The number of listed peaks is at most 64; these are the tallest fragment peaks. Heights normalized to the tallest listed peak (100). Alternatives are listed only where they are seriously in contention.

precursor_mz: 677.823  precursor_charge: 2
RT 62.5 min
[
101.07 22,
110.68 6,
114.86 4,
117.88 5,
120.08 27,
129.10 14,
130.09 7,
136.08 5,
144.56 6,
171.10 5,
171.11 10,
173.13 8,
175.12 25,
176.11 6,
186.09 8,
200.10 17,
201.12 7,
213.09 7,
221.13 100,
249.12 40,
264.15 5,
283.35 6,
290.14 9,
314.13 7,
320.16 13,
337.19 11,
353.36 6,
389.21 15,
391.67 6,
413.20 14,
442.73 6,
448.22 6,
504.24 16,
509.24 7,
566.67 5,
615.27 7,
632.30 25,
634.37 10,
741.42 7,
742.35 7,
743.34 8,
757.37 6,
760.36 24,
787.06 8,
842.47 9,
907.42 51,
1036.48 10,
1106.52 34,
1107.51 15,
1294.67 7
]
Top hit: TFAQFQQDVDR
Estimated confidence: 0.99
Molecular formula: C59H87N17O20 | Monoisotopic mass: 1353.6313 Da | Explained intensity: 66% | Bonds covered: 9 of 10 | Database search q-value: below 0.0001 | From protein: Medium-chain acyl-CoA ligase ACSF2, mitochondrial (acsf2, A0A8C4DG55) | Location: 98-108 | Species: Dicentrarchus labrax | Measured neutral mass: 1353.631 Da
Peak identities:
y1: 175.12
y2: 290.14
y3: 389.21
y4: 504.24
y5: 632.30
y6: 760.36
y7: 907.42
y9: 1106.52
b2: 249.12
b3: 320.16
b4: 448.22
y5-NH3: 615.27
y6-H2O: 742.35
y6-NH3: 743.34
y8-H2O 2+: 509.24
a2: 221.13
int. AQ: 200.10
immonium Q: 101.07
immonium F: 120.08

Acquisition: Derived from Dicentrarchus labrax. Experimental condition: material: liver; time: 85 days of feeding. Protease: trypsin. Spectrometer: Q Exactive.